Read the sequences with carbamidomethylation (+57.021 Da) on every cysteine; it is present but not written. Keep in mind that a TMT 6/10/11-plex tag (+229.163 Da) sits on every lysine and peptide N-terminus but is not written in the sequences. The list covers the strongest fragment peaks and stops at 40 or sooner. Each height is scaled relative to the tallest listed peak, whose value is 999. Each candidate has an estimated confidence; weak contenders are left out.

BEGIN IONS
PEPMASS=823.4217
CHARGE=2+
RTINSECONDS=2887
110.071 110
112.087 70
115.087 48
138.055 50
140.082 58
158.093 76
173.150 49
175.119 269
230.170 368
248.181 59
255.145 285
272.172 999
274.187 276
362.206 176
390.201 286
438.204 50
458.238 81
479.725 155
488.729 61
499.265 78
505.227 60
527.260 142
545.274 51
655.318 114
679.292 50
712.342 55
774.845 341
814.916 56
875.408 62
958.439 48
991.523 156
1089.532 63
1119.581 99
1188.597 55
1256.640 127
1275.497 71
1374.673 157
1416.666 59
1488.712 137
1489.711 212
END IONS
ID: CHQGYTLVGEPR
P(correct): 0.99
Also possible: none
Precursor error: +2.6 ppm
Explained intensity: 73%
Bond coverage: 10 of 11
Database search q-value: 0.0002
Source protein: Complement component 4 binding protein alpha (LOC100855476, A0A8C0YYV5)
Identified fragments: 110.071 H immonium, 112.087 R-NH3 immonium, 158.093 y1-NH3, 175.119 y1, 230.170 cleaved tag, 255.145 y2-NH3, 272.172 y2, 362.206 a1, 390.201 b1, 458.238 y4, 479.725 b6-H2O²⁺, 488.729 b6²⁺, 499.265 a2, 527.260 b2, 545.274 b7²⁺, 655.318 b3, 712.342 b4, 814.916 parent-NH3²⁺, 875.408 b5, 958.439 b6-H2O, 991.523 y9, 1089.532 b7, 1119.581 y10, 1188.597 b8, 1256.640 y11, 1374.673 b10

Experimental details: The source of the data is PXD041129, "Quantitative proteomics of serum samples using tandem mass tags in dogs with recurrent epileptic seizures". The sample was obtained from Canis lupus. The sample: material: serum. Protein cleavage by trypsin. Source instrument: Q Exactive.